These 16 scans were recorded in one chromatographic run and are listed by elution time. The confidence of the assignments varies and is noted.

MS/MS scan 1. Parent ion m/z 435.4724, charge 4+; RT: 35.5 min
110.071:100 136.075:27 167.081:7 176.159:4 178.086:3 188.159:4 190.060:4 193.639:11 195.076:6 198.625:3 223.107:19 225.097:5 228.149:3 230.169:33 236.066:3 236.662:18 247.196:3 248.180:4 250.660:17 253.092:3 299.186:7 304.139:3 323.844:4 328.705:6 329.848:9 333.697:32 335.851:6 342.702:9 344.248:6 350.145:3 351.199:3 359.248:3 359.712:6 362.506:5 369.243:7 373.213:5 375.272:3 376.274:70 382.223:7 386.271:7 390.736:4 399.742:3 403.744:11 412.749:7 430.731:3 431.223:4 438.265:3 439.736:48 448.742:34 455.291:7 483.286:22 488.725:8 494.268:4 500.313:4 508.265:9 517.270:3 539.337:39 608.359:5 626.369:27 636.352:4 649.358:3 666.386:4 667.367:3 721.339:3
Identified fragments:
110.071  H immonium
136.075  Y immonium
193.639  b1 2+
225.097  int. HS
230.169  cleaved tag
250.660  b2 2+
253.092  int. DH
299.186  b3 2+
333.697  b4-H3PO4 2+
350.145  int. PDH
359.248  y1-NH3
373.213  y4-H2O 2+
376.274  y1
386.271  b1
483.286  b2-NH3
488.725  b6 2+
500.313  b2
508.265  b7-H3PO4 2+
539.337  y2
608.359  y3-H2O
626.369  y3
666.386  b4-H3PO4
Call: [+229.1629]-RNPS[+79.9663]PDHSYK[+229.1629]
Estimated confidence: high, 90%
Alternative assignments: [+229.1629]-RNPSPDHS[+79.9663]YK[+229.1629] (very low, 10%)
Precursor error: -0.0 ppm

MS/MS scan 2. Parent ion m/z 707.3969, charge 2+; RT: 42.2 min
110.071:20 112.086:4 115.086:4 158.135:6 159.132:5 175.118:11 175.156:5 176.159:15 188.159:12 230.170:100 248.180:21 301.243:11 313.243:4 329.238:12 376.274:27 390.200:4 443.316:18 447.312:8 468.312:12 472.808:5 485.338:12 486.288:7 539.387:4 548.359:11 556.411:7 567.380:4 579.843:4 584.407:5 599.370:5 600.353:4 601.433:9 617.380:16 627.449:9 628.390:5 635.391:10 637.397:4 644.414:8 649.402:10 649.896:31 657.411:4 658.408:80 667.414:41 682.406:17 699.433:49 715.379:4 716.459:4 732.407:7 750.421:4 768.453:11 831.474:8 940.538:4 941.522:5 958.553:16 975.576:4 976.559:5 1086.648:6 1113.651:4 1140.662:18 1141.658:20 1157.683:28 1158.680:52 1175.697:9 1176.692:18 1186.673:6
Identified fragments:
112.086  R-NH3 immonium
230.170  cleaved tag
301.243  a1
329.238  b1
376.274  y1
447.312  y2
468.312  b2-NH3
485.338  b2
548.359  y3
556.411  a3
567.380  b3-NH3
584.407  b3
617.380  y4-H3PO4
658.408  precursor-H3PO4 2+
682.406  b4-NH3
699.433  b4
732.407  y5-H3PO4
768.453  b5-H3PO4
831.474  y6-H3PO4
940.538  b7-H3PO4
Call: [+229.1629]-VRVDS[+79.9663]TAK[+229.1629]
Estimated confidence: high, 95%
Alternative assignments: none
Precursor error: -0.1 ppm

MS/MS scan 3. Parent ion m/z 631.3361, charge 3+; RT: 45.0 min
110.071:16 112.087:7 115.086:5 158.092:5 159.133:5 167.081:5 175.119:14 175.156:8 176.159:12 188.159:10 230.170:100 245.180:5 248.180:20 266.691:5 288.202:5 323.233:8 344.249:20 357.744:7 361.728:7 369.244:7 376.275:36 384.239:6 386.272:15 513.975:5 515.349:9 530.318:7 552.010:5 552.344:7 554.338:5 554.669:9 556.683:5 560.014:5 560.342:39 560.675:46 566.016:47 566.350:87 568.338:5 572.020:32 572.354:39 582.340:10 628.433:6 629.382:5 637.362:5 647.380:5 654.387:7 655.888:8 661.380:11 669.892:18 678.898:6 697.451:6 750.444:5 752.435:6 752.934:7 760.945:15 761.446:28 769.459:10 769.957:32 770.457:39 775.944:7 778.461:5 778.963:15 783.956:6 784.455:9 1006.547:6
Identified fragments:
112.087  R-NH3 immonium
230.170  cleaved tag
266.691  y2 2+
323.233  y3 2+
357.744  y4-H3PO4 2+
376.275  y1
384.239  b5-H3PO4 2+
386.272  b1
515.349  y2-NH3
568.338  b3-NH3
628.433  y3-NH3
654.387  b4-H3PO4
Call: [+229.1629]-RQAS[+79.9663]LSQS[+79.9663]IRK[+229.1629]
Estimated confidence: moderate, 65%
Alternative assignments: [+229.1629]-RQASLS[+79.9663]QS[+79.9663]IRK[+229.1629] (very low, 10%); [+229.1629]-RQAS[+79.9663]LS[+79.9663]QSIRK[+229.1629] (very low, 10%)

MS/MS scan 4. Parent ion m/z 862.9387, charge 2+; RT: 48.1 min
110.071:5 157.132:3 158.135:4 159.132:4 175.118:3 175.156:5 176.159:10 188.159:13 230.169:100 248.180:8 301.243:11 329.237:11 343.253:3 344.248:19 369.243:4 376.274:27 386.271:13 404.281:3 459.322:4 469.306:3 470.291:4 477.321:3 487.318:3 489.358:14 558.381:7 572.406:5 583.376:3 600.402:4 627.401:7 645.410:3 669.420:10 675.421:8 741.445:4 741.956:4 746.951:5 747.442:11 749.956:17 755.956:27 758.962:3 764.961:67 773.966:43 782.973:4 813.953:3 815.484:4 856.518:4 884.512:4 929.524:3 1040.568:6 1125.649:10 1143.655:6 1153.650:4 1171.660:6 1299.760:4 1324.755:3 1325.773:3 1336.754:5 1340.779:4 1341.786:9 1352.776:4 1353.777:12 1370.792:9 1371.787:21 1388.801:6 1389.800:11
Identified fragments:
230.169  cleaved tag
376.274  y1
386.271  b1
459.322  a2
469.306  b2-H2O
470.291  b2-NH3
487.318  b2
489.358  y2
558.381  y3-H3PO4
572.406  a3
583.376  b3-NH3
600.402  b3
645.410  y4-H3PO4
669.420  b4-H2O
813.953  precursor-H3PO4 2+
815.484  b5
884.512  b6-H3PO4
Call: [+229.1629]-RTISQS[+79.9663]SS[+79.9663]LK[+229.1629]
Estimated confidence: moderate, 65%
Alternative assignments: [+229.1629]-RTIS[+79.9663]QSSS[+79.9663]LK[+229.1629] (very low, 20%); [+229.1629]-RTISQS[+79.9663]S[+79.9663]SLK[+229.1629] (very low, 5%)

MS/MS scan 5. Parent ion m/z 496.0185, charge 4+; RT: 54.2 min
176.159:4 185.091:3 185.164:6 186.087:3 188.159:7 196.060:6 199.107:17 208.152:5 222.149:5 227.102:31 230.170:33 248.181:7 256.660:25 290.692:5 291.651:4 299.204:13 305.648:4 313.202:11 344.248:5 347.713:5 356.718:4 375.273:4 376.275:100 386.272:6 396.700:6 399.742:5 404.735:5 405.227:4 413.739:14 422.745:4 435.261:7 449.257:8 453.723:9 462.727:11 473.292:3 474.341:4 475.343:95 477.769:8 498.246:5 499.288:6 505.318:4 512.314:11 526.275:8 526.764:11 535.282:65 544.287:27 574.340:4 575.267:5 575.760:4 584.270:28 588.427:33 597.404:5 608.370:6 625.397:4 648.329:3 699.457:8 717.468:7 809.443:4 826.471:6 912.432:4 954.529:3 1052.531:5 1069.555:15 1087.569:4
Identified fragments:
186.087  int. NA
199.107  int. PE-CO
222.149  b2 2+
227.102  int. PE
230.170  cleaved tag
256.660  b3-H3PO4 2+
305.648  b3 2+
313.202  b4-H3PO4 2+
356.718  b5-H3PO4 2+
376.275  y1
386.272  b1
396.700  b5-H2O 2+
413.739  b6-H3PO4 2+
449.257  b7-H3PO4 2+
453.723  b6-H2O 2+
462.727  b6 2+
475.343  y2
477.769  b8-H3PO4 2+
498.246  b7 2+
512.314  b3-H3PO4
535.282  b9-H3PO4 2+
575.267  b9-H2O 2+
575.760  b9-NH3 2+
584.270  b9 2+
588.427  y3
625.397  b4-H3PO4
648.329  b11-H3PO4 2+
699.457  y4-H2O
717.468  y4
826.471  b6-H3PO4
954.529  b8-H3PO4
1069.555  b9-H3PO4
Call: [+229.1629]-RGS[+79.9663]LSNAGDPEIVK[+229.1629]
Estimated confidence: very high, 99%
Alternative assignments: none
Precursor error: +0.1 ppm

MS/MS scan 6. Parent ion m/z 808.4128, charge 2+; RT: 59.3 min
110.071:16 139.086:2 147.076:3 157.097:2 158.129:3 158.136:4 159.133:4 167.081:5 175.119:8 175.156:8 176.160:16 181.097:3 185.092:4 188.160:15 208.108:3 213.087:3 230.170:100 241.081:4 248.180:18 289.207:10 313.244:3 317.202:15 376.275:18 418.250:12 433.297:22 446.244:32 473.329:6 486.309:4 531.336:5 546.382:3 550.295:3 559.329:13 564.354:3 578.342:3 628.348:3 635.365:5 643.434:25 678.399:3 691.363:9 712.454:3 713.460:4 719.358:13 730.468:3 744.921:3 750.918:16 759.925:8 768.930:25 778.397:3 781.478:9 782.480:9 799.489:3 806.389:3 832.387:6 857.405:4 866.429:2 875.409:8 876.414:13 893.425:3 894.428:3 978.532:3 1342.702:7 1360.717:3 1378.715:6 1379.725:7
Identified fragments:
230.170  cleaved tag
289.207  a1
317.202  b1
376.275  y1
418.250  a2
433.297  y2
446.244  b2
531.336  a3
546.382  y3
559.329  b3
643.434  y4
691.363  a4
712.454  y5-H3PO4
719.358  b4
778.397  a5
799.489  y6-H3PO4
806.389  b5
875.409  b6-H3PO4
Call: [+229.1629]-SELC[+57.0215]SS[+79.9663]PLGK[+229.1629]
Estimated confidence: high, 95%
Alternative assignments: none
Precursor error: +1.0 ppm

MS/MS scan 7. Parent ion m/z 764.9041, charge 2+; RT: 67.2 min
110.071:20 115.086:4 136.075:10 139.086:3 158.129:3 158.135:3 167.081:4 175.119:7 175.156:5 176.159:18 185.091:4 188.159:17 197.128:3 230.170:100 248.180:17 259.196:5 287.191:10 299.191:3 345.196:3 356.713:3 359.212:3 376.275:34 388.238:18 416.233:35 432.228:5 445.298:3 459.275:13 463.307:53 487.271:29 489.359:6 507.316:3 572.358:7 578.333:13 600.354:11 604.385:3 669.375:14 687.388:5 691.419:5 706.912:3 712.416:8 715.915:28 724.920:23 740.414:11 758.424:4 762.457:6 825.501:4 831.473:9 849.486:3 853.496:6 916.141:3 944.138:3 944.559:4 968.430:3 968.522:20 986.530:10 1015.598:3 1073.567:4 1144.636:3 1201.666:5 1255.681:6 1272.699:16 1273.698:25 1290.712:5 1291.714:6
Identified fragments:
230.170  cleaved tag
259.196  a1
287.191  b1
376.275  y1
388.238  a2
416.233  b2
445.298  y2-H2O
459.275  a3
463.307  y2
487.271  b3
572.358  a4
578.333  y3
600.354  b4
669.375  b5-H3PO4
691.419  y4
715.915  precursor-H3PO4 2+
740.414  b6-H3PO4
762.457  y5
831.473  y6-H3PO4
853.496  b7-H3PO4
944.559  y7-H3PO4
968.522  b8-H3PO4
1015.598  y8-H3PO4
1144.636  y9-H3PO4
Call: [+229.1629]-GEALS[+79.9663]ALDSK[+229.1629]
Estimated confidence: very high, 99%
Alternative assignments: none
Precursor error: -1.0 ppm

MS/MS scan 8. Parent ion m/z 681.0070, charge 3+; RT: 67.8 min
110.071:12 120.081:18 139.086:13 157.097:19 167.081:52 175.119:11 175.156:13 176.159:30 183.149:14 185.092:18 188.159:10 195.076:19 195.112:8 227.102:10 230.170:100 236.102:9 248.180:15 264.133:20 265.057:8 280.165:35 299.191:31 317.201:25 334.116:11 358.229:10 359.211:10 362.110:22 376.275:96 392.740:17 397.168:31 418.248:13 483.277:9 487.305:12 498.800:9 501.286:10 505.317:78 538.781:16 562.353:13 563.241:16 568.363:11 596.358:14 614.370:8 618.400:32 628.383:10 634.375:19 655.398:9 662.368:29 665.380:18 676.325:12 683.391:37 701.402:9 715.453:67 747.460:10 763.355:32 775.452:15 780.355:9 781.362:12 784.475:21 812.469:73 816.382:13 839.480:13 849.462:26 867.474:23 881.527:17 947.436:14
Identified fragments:
230.170  cleaved tag
317.201  b1
358.229  y4 2+
362.110  int. PPS[+79.9663]
376.275  y1
392.740  y5-H3PO4 2+
483.277  b3-H2O
487.305  y2-H2O
501.286  b3
505.317  y2
538.781  y7 2+
596.358  b4-H2O
614.370  b4
618.400  y3
683.391  b5-H3PO4
715.453  y4
763.355  b5-H2O
781.362  b5
784.475  y5-H3PO4
867.474  b7-H3PO4
881.527  y6-H3PO4
947.436  b7-H2O
Call: [+229.1629]-SPSLS[+79.9663]PSPPS[+79.9663]PLEK[+229.1629]
Estimated confidence: moderate, 65%
Alternative assignments: [+229.1629]-S[+79.9663]PSLSPSPPS[+79.9663]PLEK[+229.1629] (very low, 20%); [+229.1629]-SPSLSPS[+79.9663]PPS[+79.9663]PLEK[+229.1629] (very low, 10%)

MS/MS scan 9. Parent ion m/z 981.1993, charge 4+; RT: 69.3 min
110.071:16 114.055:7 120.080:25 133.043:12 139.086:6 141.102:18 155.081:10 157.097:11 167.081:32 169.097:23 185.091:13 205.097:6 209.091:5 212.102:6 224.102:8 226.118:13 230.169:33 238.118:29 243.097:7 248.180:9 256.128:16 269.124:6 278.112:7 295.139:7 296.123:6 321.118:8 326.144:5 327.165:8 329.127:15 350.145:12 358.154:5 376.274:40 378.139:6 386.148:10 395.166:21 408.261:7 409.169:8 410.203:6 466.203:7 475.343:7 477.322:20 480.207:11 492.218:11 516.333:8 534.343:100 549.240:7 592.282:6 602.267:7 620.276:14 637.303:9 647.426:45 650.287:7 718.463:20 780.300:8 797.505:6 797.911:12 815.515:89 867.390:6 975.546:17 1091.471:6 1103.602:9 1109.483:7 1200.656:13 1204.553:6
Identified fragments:
110.071  H immonium
114.055  b1
120.080  F immonium
133.043  C(cam) immonium
141.102  int. AP-CO
155.081  int. PG
157.097  int. PS-CO
167.081  int. PS-H2O
169.097  int. AP
185.091  int. PS
205.097  int. FG
212.102  int. PGG
226.118  int. APG
230.169  cleaved tag
238.118  int. PSA-H2O
243.097  b2
256.128  int. PSA
269.124  int. PGGG
326.144  int. PGGGG
327.165  int. PSAA
329.127  int. AC[+57.0215]P
376.274  y1
386.148  int. PGAC[+57.0215]
408.261  y6 2+
409.169  b4-H2O
410.203  int. PSAPG
477.322  y2
480.207  b5-H2O
516.333  y3-H2O
534.343  y3
647.426  y4
718.463  y5
797.505  y6-H2O
797.911  y16-H3PO4 2+
815.515  y6
975.546  y7
1091.471  b11-H2O
1103.602  y9
1109.483  b11
1200.656  y10
1204.553  b12-H2O
Call: [+42.0106]-AEPSAATQSHSISSSSFGAEPSAPGGGGS[+79.9663]PGAC[+57.0215]PALGTK[+229.1629]
Estimated confidence: low, 45%
Alternative assignments: [+42.0106]-AEPS[+79.9663]AATQSHSISSSSFGAEPSAPGGGGSPGAC[+57.0215]PALGTK[+229.1629] (very low, 10%); [+42.0106]-AEPSAATQSHSIS[+79.9663]SSSFGAEPSAPGGGGSPGAC[+57.0215]PALGTK[+229.1629] (very low, 5%); [+42.0106]-AEPSAATQSHSISS[+79.9663]SSFGAEPSAPGGGGSPGAC[+57.0215]PALGTK[+229.1629] (very low, 5%)

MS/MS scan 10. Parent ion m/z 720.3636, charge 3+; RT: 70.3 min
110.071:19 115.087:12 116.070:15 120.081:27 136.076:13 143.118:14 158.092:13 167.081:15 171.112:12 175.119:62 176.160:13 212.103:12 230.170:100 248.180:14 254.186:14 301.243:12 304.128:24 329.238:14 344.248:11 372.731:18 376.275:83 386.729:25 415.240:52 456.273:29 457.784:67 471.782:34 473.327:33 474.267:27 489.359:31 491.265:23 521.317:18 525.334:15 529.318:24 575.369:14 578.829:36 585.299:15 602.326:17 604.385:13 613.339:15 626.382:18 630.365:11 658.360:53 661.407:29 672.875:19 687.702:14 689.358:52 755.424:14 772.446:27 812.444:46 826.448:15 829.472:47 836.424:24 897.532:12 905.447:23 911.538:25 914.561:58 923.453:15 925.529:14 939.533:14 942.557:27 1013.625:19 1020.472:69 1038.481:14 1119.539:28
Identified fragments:
120.081  F immonium
143.118  int. GL-CO
158.092  y1-NH3
171.112  int. GL
175.119  y1
230.170  cleaved tag
386.729  b5 2+
415.240  b6 2+
471.782  b7 2+
474.267  y4
521.317  b8 2+
525.334  b3-NH3
578.829  b9 2+
585.299  y5-NH3
602.326  y5
613.339  b10-H3PO4 2+
626.382  b4-NH3
687.702  precursor-H3PO4 3+
689.358  y6
755.424  b5-NH3
772.446  b5
812.444  b6-NH3
829.472  b6
836.424  y7
905.447  y8-H3PO4
914.561  a7
925.529  b7-NH3
942.557  b7
1020.472  y9-H3PO4
1119.539  y10-H3PO4
Call: [+229.1629]-RVGTEGLVDS[+79.9663]FSQGLER
Estimated confidence: very high, 99%
Alternative assignments: none
Precursor error: +3.1 ppm

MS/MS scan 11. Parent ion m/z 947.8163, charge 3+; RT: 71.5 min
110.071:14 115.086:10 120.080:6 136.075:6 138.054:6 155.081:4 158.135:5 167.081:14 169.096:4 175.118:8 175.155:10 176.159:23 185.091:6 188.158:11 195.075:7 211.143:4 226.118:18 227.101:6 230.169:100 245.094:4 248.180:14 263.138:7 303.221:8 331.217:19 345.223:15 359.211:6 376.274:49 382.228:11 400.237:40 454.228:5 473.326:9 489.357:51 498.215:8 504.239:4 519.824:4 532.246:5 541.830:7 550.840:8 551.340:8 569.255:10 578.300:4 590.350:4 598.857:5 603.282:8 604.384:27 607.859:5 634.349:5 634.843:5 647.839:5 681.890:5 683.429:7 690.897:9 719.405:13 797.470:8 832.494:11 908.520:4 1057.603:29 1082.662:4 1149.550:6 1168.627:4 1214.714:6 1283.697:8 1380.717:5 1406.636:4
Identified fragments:
230.169  cleaved tag
303.221  a1
331.217  b1
376.274  y1
400.237  b2-H3PO4
454.228  int. PQLD
489.357  y2
498.215  b2
541.830  b6-H3PO4 2+
569.255  int. PQLDD
598.857  b7-H3PO4 2+
604.384  y3
647.839  b7 2+
683.429  int. PLK[+229.1629]D
719.405  y4
797.470  int. PLK[+229.1629]DN
832.494  y5
1057.603  y7
1082.662  b6-H3PO4
1168.627  y8-H2O
1283.697  y9
Call: [+229.1629]-TS[+79.9663]PLK[+229.1629]DNPS[+79.9663]PEPQLDDIK[+229.1629]
Estimated confidence: very high, 99%
Alternative assignments: none
Precursor error: +1.8 ppm

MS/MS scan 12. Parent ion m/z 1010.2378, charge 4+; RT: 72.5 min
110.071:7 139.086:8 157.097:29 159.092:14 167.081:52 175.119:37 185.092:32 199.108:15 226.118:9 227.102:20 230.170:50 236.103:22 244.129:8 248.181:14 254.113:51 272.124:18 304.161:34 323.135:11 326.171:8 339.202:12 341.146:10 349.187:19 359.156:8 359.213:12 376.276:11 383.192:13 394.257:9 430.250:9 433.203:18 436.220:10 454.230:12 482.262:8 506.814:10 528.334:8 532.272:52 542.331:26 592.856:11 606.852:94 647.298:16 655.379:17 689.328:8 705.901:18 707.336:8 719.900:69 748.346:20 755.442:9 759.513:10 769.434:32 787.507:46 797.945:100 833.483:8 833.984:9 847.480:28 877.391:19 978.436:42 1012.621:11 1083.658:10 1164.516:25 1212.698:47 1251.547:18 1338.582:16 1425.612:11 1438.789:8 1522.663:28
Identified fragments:
157.097  int. VG
159.092  W immonium
167.081  int. PS-H2O
175.119  y1
185.092  int. PS
199.108  int. EP-CO
226.118  int. PGA
227.102  int. EP
230.170  cleaved tag
254.113  int. AAE-H2O
272.124  int. AAE
304.161  y2
326.171  int. PEV
359.156  int. SSPS
359.213  b1
383.192  int. PEVG
394.257  b3 2+
430.250  b2
433.203  y3
482.262  int. PEVGV
506.814  b6 2+
532.272  y4
542.331  b7 2+
606.852  b8 2+
647.298  y5
655.379  b9 2+
719.900  b10 2+
748.346  y6
759.513  a3
769.434  b11 2+
787.507  b3
797.945  b12 2+
847.480  b13 2+
877.391  y7
978.436  y8
1012.621  b6
1083.658  b7
1164.516  y9
1212.698  b8
1251.547  y10
1338.582  y11
1425.612  y12
1438.789  b10
1522.663  y13
Call: [+229.1629]-EAK[+229.1629]PGAAEPEVGVPSSLS[+79.9663]PSSPSSSWTETDVEER
Estimated confidence: very low, 35%
Alternative assignments: [+229.1629]-EAK[+229.1629]PGAAEPEVGVPSSLSPSS[+79.9663]PSSSWTETDVEER (very low, 30%); [+229.1629]-EAK[+229.1629]PGAAEPEVGVPSS[+79.9663]LSPSSPSSSWTETDVEER (very low, 10%); [+229.1629]-EAK[+229.1629]PGAAEPEVGVPS[+79.9663]SLSPSSPSSSWTETDVEER (very low, 10%)

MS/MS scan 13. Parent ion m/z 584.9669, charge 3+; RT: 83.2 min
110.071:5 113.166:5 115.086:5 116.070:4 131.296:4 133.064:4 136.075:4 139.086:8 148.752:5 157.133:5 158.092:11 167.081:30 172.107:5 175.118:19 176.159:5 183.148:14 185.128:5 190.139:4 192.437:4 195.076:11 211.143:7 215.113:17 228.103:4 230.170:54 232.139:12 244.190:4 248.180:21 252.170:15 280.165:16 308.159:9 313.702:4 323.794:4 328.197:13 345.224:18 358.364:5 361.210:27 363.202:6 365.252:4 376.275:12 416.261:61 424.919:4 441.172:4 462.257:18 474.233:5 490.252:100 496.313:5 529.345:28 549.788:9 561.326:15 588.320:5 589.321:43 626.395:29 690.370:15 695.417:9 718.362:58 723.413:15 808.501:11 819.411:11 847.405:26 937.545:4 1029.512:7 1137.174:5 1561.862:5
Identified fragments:
157.133  int. LA-CO
158.092  y1-NH3
175.118  y1
183.148  int. PL-CO
185.128  int. LA
211.143  int. PL
215.113  y2-NH3
230.170  cleaved tag
232.139  y2
313.702  y6 2+
328.197  y3-NH3
345.224  y3
361.210  b1
416.261  y4
462.257  a2
490.252  b2
529.345  y5
561.326  a3
589.321  b3
626.395  y6
690.370  a4
695.417  y7-H3PO4
718.362  b4
808.501  y8-H3PO4
819.411  a5
847.405  b5
937.545  y9-H3PO4
1029.512  b7-H3PO4
Call: [+229.1629]-MEVEELS[+79.9663]PLALGR
Estimated confidence: very high, 99%
Alternative assignments: none
Precursor error: +3.2 ppm

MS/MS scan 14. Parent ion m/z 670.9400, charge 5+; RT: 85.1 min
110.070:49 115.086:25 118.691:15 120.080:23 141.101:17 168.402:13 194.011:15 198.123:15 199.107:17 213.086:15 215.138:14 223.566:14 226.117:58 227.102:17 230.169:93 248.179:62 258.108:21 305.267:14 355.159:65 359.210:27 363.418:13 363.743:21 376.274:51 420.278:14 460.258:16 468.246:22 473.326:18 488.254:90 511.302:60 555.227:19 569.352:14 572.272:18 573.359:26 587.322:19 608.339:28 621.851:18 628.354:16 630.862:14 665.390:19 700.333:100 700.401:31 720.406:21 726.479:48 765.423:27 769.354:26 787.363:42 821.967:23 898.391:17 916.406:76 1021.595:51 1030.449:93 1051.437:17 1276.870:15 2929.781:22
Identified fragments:
110.070  H immonium
198.123  int. PQ-CO
199.107  int. EP-CO
213.086  int. PD
226.117  int. PQ
227.102  int. EP
230.169  cleaved tag
258.108  int. QE
355.159  int. PQE
359.210  b1
363.743  y4 2+
376.274  y1
460.258  a2
468.246  int. IPQE
488.254  b2
511.302  y7-H3PO4 2+
608.339  y9-H3PO4 2+
700.333  b4
726.479  y4
765.423  y12-H3PO4 2+
769.354  b5-H2O
787.363  b5
821.967  y13-H3PO4 2+
898.391  b6-H2O
916.406  b6
1021.595  y7-H3PO4
1030.449  b7
Call: [+229.1629]-EEPDSENIPQELLSNLGHPES[+79.9663]PPRK[+229.1629]
Estimated confidence: very high, 99%
Alternative assignments: none
Precursor error: +1.2 ppm

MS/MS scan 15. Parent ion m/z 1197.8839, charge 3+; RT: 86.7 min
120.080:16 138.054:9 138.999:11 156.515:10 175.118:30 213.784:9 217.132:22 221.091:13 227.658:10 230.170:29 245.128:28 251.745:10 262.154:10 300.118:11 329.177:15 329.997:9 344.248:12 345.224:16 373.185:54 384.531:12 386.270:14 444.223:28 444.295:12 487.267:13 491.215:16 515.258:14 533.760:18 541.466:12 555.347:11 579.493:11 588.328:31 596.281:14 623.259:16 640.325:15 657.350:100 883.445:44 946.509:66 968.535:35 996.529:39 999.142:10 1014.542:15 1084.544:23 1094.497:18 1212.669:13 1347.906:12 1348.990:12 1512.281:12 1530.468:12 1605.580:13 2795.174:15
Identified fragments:
120.080  F immonium
175.118  y1
217.132  int. PF-CO
230.170  cleaved tag
245.128  int. PF
300.118  int. PSD
329.177  b4-H3PO4 2+
345.224  y3
373.185  int. PFQ
386.270  b1
444.223  int. PFQA
444.295  y4
491.215  b6 2+
515.258  int. PFQAA
588.328  b3
596.281  b8 2+
657.350  b4-H3PO4
883.445  b6-H3PO4
946.509  y9
996.529  b7-H3PO4
1094.497  b7
Call: [+229.1629]-RSDS[+79.9663]PEIPFQAAAGPSDGLDASS[+79.9663]PGNSFVGLR
Estimated confidence: moderate, 70%
Alternative assignments: [+229.1629]-RSDS[+79.9663]PEIPFQAAAGPSDGLDAS[+79.9663]SPGNSFVGLR (very low, 10%); [+229.1629]-RSDS[+79.9663]PEIPFQAAAGPS[+79.9663]DGLDASSPGNSFVGLR (very low, 10%)

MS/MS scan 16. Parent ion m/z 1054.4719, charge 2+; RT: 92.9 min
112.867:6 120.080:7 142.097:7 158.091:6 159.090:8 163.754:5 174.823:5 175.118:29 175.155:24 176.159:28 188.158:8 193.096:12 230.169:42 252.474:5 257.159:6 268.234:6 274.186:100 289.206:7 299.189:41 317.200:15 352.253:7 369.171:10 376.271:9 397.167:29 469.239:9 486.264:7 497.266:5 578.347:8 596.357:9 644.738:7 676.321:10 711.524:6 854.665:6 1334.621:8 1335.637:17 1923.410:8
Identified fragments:
120.080  F immonium
158.091  y1-NH3
159.090  W immonium
175.118  y1
230.169  cleaved tag
257.159  y2-NH3
274.186  y2
369.171  a1
397.167  b1
469.239  y4-NH3
486.264  y4
676.321  b4-H3PO4
1334.621  y11
Call: [+229.1629]-S[+79.9663]PLS[+79.9663]PTETFSWPDVR
Estimated confidence: low, 55%
Alternative assignments: [+229.1629]-S[+79.9663]PLSPTET[+79.9663]FSWPDVR (very low, 10%); [+229.1629]-S[+79.9663]PLSPTETFS[+79.9663]WPDVR (very low, 10%); [+229.1629]-S[+79.9663]PLSPT[+79.9663]ETFSWPDVR (very low, 10%)

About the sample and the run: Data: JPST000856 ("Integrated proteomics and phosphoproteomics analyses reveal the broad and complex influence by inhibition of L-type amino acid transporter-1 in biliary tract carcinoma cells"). Sample species: Homo sapiens. Conditions of this sample: strain: KKU-100; material: biliary tract cancer cells; extract: IMAC phosphopeptide enrichment. Digested with trypsin. Spectra from Q Exactive.